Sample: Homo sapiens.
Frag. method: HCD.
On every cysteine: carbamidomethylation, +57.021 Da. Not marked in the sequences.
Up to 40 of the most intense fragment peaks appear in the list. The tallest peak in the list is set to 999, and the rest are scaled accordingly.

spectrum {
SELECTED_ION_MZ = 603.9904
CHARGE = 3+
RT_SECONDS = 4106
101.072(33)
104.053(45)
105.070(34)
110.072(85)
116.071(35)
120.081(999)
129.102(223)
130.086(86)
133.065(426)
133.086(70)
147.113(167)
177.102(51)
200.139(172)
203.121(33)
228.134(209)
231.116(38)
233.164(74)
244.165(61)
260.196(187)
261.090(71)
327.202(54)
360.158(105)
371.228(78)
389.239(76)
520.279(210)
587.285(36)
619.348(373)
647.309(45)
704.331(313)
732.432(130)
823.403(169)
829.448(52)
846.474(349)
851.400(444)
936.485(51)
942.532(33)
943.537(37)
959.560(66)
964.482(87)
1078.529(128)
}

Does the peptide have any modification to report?
Modifications to report: none.

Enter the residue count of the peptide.
Its length is 17 residues.

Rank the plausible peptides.
GTRGSTSGFLNIVMELK, 99%

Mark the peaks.
147.113	y(1)
260.196	y(2)
389.239	y(3)
520.279	y(4)
619.348	y(5)
732.432	y(6)
846.474	y(7)
959.560	y(8)
647.309	b(7)
704.331	b(8)
851.400	b(9)
964.482	b(10)
1078.529	b(11)
129.102	y(1)-H2O
130.086	y(1)-NH3
371.228	y(3)-H2O
829.448	y(7)-NH3
942.532	y(8)-NH3
823.403	a(9)
936.485	a(10)
200.139	int LN-CO
203.121	int VM-CO
228.134	int LN
231.116	int VM
261.090	int ME
327.202	int NIV
360.158	int VME
104.053	imm. M
120.081	imm. F
943.537	y(8)-NH3 isotope

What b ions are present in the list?
b7, b8, b9, b10 and b11.

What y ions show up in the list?
y1, y2, y3, y4, y5, y6, y7 and y8.

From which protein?
Chromodomain-helicase-DNA-binding protein 2 (CHD2, O14647), residues 743 to 759.